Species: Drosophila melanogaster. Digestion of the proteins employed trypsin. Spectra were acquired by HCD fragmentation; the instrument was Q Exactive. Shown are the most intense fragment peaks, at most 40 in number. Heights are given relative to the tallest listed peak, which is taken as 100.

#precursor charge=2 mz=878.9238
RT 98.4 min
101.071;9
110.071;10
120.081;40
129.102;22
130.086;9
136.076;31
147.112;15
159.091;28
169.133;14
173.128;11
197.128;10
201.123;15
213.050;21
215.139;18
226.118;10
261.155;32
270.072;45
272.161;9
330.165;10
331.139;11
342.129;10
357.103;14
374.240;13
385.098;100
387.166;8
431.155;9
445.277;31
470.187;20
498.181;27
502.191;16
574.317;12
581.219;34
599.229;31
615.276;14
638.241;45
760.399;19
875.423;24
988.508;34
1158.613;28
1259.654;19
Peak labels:
  147.112 y1 +K
  261.155 y2 +N
  374.240 y3 +L
  445.277 y4 +A
  574.317 y5 +E
  760.399 y6 +W
  875.423 y7 +D
  988.508 y8 +I
  1158.613 y10 +GI
  1259.654 y11 +T
  213.050 b2 +DN(-nh3)
  270.072 b3 +G
  385.098 b4 +D
  498.181 b5 +L
  599.229 b6 +T
  129.102 y1-H2O
  130.086 y1-NH3
  581.219 b6-H2O
  638.241 b7-H2O
  357.103 a4
  470.187 a5
  197.128 internal LT-H2O
  215.139 internal LT
  272.161 internal LTG
  330.165 internal DLT
  387.166 internal WEA
  431.155 internal DWE
  502.191 internal DWEA
  159.091 W immonium
Putative IDs:
1) DN(-nh3)GDLTGIIDWEALNK (0.75)